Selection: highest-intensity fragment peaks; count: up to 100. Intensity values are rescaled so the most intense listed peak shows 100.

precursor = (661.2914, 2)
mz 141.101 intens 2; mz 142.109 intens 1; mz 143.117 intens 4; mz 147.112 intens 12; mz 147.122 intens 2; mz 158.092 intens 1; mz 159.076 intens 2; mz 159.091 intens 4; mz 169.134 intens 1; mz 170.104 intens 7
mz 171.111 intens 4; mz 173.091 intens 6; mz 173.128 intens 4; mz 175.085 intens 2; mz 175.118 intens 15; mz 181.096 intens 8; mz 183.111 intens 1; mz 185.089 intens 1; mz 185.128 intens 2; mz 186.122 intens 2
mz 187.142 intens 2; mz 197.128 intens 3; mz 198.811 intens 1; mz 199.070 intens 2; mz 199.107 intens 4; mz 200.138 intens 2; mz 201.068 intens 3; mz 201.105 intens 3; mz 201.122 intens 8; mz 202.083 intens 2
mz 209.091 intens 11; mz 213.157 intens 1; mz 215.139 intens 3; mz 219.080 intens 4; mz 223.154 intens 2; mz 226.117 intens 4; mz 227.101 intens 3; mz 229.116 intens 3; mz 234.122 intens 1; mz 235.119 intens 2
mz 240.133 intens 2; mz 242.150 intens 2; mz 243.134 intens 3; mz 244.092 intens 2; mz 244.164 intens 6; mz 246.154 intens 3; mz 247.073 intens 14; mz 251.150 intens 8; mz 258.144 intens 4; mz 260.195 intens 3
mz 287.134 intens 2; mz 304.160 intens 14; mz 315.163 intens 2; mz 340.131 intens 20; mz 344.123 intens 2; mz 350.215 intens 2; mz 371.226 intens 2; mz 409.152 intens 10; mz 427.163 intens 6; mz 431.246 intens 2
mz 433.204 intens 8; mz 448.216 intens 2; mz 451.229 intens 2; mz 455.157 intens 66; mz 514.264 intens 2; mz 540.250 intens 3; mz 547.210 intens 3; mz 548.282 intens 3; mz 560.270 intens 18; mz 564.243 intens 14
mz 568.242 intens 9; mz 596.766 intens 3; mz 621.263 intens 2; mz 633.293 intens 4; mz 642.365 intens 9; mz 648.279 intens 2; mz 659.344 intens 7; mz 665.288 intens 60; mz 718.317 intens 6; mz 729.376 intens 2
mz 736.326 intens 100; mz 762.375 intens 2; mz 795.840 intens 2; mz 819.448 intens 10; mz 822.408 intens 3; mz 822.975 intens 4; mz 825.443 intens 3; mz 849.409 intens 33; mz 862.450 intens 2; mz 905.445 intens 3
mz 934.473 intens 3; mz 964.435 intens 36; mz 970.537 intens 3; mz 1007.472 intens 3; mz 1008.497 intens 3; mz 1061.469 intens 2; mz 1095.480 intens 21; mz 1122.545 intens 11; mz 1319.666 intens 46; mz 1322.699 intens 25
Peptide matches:
- EPMDLATMEER [0.99]
Modifications: none
Molecular formula: C53H88N14O21S2
Share of listed intensity explained: 59%
Bonds covered: 10 of 10
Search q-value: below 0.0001
Source protein: Nucleosome-remodeling factor subunit BPTF (BPTF, Q12830)
Residues: 2970-2980
Taxon: Homo sapiens
Stretches of unproven order: none
Peak annotations: 158.092 [y(1)-NH3] | 173.091 [int AT] | 175.118 [y(1)] | 185.128 [int LA] | 199.107 [a(2)] | 201.122 [int DL-CO] | 209.091 [b(2)-H2O] | 219.080 [int MD-CO] | 227.101 [b(2)] | 229.116 [int DL] | 247.073 [int MD] | 287.134 [y(2)-NH3] | 304.160 [y(2)] | 340.131 [b(3)-H2O] | 344.123 [int PMD] | 433.204 [y(3)] | 455.157 [b(4)-H2O] | 547.210 [y(4)-NH3] | 564.243 [y(4)] | 568.242 [b(5)-H2O] | 596.766 [y(10)^2] | 665.288 [y(5)] | 718.317 [y(6)-H2O] | 736.326 [y(6)] | 849.409 [y(7)] | 964.435 [y(8)] | 1095.480 [y(9)]

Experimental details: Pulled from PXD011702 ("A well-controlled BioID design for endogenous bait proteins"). Taxonomy: Homo sapiens. HCT116 cells, doxorubicin 1 µM and biotin 50 µM for 24 h, RIPA lysis, streptavidin bead enrichment of biotinylated proteins, on-bead trypsin digestion, label-free LC-MS/MS on Q Exactive (HCD). Digestion: trypsin. Measured on Q Exactive. Where isotope peaks gave a fragment's charge, it was converted to its singly charged m/z.